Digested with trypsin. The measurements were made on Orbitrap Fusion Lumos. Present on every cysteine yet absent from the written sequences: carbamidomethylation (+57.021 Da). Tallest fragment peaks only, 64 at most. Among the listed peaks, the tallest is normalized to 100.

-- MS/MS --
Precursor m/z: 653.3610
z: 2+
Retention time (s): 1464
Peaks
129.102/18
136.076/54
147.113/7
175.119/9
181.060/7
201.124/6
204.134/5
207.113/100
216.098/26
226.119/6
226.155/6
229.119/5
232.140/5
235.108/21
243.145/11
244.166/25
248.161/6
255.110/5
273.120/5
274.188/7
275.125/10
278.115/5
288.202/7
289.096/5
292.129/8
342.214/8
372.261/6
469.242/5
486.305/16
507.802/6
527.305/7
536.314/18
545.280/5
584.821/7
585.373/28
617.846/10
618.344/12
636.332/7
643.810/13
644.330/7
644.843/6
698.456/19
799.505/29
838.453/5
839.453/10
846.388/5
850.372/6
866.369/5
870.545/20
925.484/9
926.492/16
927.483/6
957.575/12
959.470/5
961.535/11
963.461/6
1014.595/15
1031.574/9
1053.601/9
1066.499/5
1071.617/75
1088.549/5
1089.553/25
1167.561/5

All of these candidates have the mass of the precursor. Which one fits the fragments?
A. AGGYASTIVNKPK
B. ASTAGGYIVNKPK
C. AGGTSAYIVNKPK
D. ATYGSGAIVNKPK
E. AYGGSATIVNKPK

E fits best. b and y ions matched in the spectrum: 9 for A, 7 for B, 7 for C, 7 for D and 16 for E.

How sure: 99%
Peak labels: 129.102 [y1-H2O], 136.076 [Y immonium], 147.113 [y1], 207.113 [a2], 216.098 [int(GSA)], 226.155 [y2-H2O], 235.108 [b2], 243.145 [int(NK)], 244.166 [y2], 273.120 [int(GGSA)], 278.115 [int(YGG)], 292.129 [b3], 342.214 [int(VNK)], 372.261 [y3], 486.305 [y4], 507.802 [y10++], 527.305 [y11-H2O++], 536.314 [y11++], 585.373 [y5], 617.846 [y12++], 618.344 [y12++ iso1], 644.843 [p-NH3++], 698.456 [y6], 799.505 [y7], 870.545 [y8], 957.575 [y9], 1014.595 [y10], 1053.601 [y11-H2O], 1071.617 [y11]